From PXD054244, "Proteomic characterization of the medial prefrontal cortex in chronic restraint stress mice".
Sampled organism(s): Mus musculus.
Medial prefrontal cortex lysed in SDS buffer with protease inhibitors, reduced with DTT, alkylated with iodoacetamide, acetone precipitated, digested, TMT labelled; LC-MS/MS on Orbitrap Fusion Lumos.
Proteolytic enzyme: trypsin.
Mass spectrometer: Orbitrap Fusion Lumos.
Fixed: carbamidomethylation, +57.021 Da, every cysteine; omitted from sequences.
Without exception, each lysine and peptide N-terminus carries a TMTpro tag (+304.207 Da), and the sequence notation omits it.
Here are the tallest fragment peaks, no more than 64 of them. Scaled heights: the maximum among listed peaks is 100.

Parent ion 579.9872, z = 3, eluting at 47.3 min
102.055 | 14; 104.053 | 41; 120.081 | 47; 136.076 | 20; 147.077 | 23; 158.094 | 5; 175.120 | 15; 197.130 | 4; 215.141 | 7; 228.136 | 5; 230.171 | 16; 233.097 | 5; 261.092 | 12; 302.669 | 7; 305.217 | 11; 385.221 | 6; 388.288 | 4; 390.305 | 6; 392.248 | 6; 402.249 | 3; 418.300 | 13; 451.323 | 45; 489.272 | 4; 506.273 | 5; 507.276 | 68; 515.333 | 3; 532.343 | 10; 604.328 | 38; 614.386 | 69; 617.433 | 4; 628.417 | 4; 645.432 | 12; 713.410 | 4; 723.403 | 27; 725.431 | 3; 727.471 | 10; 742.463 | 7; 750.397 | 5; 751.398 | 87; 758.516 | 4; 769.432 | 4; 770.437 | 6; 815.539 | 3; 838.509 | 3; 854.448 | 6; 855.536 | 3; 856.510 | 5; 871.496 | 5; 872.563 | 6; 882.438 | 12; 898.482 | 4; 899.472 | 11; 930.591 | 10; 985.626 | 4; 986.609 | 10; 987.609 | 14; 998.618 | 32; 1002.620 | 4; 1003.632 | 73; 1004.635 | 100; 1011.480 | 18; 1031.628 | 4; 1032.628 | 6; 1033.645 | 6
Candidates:
1. SDPFMEIYK: very strong
Modifications: only the fixed ones | Elemental formula: C68[13C]14H126N12[15N]4O22S | Intensity explained: 53% | Cleavages seen: 8 of 8 | Organism: Mus musculus | Precursor neutral mass: 1736.940 Da
Explained peaks:
b4: 751.398
y2: 614.386
b2: 507.276
F immonium: 120.081
y1: 451.323
M immonium: 104.053
b3: 604.328
a4: 723.403
Y immonium: 136.076
b6: 1011.480
E immonium: 102.055
int. ME: 261.092
b5: 882.438
intact tag: 305.217
y3: 727.471
a5: 854.448
b1: 392.248
y4: 856.510
int. ME-CO: 233.097
y4-H2O: 838.509